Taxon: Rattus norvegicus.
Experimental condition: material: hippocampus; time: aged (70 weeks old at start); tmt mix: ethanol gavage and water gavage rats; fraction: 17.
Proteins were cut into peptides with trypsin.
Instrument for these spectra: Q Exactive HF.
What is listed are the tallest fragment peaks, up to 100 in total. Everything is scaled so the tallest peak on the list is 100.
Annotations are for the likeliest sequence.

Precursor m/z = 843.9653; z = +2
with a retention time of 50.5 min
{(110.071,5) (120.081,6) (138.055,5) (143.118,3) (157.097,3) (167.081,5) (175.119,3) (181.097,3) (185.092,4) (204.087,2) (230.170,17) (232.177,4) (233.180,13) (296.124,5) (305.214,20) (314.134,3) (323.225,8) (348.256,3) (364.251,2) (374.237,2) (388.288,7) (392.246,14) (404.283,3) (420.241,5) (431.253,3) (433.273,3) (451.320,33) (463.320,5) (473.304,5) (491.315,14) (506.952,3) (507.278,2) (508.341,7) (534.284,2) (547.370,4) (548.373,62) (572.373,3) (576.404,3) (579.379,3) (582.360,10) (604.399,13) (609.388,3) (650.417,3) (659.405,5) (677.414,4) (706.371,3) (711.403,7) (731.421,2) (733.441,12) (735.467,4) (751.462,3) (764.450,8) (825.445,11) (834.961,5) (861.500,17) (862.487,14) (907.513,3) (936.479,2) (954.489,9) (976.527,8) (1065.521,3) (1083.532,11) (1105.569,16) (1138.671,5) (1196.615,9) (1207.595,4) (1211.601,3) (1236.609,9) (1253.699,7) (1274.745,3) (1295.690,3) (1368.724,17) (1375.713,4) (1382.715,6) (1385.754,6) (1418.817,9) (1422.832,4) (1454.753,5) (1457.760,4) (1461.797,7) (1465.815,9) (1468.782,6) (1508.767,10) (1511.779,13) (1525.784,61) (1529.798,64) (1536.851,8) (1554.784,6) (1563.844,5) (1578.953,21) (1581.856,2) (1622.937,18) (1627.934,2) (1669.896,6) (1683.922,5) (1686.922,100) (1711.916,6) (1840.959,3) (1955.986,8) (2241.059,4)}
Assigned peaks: [(305.214, "intact tag"), (364.251, "a1"), (392.246, "b1"), (451.320, "y1"), (463.320, "a2"), (473.304, "b2-H2O"), (491.315, "b2"), (576.404, "a3"), (582.360, "y2"), (604.399, "b3"), (711.403, "y3"), (733.441, "b4"), (825.445, "y4"), (834.961, "precursor-H2O++"), (862.487, "b5"), (936.479, "y5-H2O"), (954.489, "y5"), (976.527, "b6"), (1065.521, "y6-H2O"), (1083.532, "y6"), (1105.569, "b7"), (1196.615, "y7"), (1236.609, "b8"), (1295.690, "y8"), (1686.922, "precursor")]
Top candidate: (tmtpro)-SVIEENEMK(tmtpro)
How sure: 0.99
Mods: a TMTpro tag on the N-terminus and a TMTpro tag on K9 | Chemical formula: C60[13C]14H125N13[15N]4O24S | Theoretical neutral mass: 1685.9155 Da | Mass error: +0.3 ppm | Cleavages seen: 8 of 8 | Protein match: Excitatory amino acid transporter 1 (Slc1a3, P24942) | Observed mass: 1685.916 Da | Termini: one end was not made by the enzyme | Stretches of unproven order: none